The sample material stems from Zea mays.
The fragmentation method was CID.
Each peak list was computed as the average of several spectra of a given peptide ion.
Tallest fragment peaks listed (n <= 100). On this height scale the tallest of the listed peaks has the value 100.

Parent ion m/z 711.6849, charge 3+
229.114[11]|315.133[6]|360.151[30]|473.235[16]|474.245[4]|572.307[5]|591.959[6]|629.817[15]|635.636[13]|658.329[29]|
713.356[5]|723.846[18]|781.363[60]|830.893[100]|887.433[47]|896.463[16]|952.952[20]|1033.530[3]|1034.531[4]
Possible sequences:
- DLMIVN[+0.9840]MGPQHPSMHGVLR, 99%
Mods: deamidation on N6
Monoisotopic mass: 2132.0329 Da
Matched intensity: 95%
Bond coverage: 8 of 18
Residues the ladder does not order: D1-L2, P9-H11, P12-R19
Ion assignments:
896.463,y8
629.817,y11 2+
658.329,y12 2+
723.846,y13 2+
781.363,y14 2+
830.893,y15 2+
887.433,y16 2+
591.959,y16 3+
952.952,y17 2+
635.636,y17 3+
229.114,b2
360.151,b3
473.235,b4
572.307,b5
474.245,b4 13C